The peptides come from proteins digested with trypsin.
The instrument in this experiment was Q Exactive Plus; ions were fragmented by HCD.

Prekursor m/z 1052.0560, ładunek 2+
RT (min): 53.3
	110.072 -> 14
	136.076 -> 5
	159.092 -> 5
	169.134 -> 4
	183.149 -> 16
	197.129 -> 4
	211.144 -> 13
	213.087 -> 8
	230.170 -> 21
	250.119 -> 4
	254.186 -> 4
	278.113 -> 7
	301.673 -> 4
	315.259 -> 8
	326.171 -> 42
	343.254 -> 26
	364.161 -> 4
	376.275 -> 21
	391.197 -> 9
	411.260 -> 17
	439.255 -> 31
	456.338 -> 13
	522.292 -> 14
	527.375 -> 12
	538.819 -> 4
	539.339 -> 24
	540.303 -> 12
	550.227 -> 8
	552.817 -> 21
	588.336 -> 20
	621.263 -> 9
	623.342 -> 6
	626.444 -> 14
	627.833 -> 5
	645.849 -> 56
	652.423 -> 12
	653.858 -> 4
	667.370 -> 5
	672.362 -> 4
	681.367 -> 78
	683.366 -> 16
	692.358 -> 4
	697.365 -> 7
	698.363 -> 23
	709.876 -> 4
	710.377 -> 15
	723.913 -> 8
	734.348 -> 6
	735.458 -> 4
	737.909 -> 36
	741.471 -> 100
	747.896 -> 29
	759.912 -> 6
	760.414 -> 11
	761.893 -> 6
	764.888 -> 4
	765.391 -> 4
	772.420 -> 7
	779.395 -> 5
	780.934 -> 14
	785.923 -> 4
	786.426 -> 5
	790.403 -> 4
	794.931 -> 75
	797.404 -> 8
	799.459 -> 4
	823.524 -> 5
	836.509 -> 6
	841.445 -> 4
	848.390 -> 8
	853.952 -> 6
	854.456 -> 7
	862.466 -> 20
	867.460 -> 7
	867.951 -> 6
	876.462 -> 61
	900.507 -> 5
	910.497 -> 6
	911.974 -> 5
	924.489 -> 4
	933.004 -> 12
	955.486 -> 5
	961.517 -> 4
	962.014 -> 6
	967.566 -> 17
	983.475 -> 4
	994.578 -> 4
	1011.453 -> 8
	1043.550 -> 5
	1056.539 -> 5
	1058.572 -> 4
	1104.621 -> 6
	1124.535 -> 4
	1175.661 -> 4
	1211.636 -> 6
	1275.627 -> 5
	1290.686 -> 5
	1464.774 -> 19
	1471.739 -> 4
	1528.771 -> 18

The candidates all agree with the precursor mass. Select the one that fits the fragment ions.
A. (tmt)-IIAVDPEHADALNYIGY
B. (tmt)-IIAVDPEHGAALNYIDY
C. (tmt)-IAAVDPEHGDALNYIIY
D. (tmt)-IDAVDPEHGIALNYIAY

(A)

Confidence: very strong
Annotation: 741.47 [b5], 681.37 [b11^2], 794.93 [b13^2], 876.46 [b14^2], 645.85 [b10^2], 737.91 [b12^2], 343.25 [b1], 230.17 [cleaved tag], 552.82 [b8^2], 588.34 [b9^2], 967.57 [b7], 110.07 [H immonium], 626.44 [b4], 456.34 [b2], 527.38 [b3], 933.00 [b15^2], 391.20 [internal LNY], 621.26 [internal PEHADA], 315.26 [a1], 550.23 [internal PEHAD], 213.09 [internal DP], 278.11 [internal NY], 867.46 [b14-18^2], 1104.62 [b8], 962.01 [b16^2 isotope], 867.95 [b14-17^2], 786.43 [b13-18^2 isotope], 136.08 [Y immonium], 1290.69 [b10], 250.12 [internal NY-28], 1175.66 [b9], 785.92 [b13-18^2], 961.52 [b16^2], 364.16 [internal PEH], 924.49 [b15-17^2], 672.36 [b11-18^2]